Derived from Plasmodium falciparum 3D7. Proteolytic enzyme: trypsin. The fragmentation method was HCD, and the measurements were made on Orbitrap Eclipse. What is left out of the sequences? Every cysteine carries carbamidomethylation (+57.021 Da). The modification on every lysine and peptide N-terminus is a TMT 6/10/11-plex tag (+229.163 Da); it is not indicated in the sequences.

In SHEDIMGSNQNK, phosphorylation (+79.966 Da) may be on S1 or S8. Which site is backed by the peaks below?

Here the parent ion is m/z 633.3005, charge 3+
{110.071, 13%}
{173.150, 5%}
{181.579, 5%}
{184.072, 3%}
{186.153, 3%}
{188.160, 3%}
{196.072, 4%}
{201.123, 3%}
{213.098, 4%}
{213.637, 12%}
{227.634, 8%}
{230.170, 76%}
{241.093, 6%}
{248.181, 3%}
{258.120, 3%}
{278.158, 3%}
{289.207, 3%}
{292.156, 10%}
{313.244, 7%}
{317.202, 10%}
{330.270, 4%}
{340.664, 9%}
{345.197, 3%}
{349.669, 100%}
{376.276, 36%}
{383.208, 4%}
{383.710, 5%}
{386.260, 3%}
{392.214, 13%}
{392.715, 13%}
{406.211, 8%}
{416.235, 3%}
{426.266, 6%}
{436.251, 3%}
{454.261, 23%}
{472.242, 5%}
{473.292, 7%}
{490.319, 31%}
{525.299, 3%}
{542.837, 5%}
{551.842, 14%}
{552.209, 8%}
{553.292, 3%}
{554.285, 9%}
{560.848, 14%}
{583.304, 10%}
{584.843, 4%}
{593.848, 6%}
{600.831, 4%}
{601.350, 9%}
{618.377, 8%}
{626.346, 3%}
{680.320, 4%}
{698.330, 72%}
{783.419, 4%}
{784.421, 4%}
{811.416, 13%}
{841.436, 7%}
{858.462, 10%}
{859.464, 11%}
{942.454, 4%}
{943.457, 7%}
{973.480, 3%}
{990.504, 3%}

What is seen for b4^2 at 349.669, b2 at 454.261 and b4 at 698.330 fits S8 and does not fit S1. The residue carrying it is S8: SHEDIMGS(+79.97)NQNK.

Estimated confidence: near certain, 99%
Annotated peaks: 376.276 y1, 490.319 y2, 618.377 y3, 317.202 b1, 454.261 b2, 227.634 b2^2, 583.304 b3, 292.156 b3^2, 698.330 b4, 349.669 b4^2, 811.416 b5, 406.211 b5^2, 942.454 b6, 473.292 y2-NH3, 601.350 y3-NH3, 858.462 y6-H3PO4, 436.251 b2-H2O, 680.320 b4-H2O, 340.664 b4-H2O^2, 289.207 a1, 426.266 a2, 783.419 a5, 110.071 H immonium, 230.170 intact tag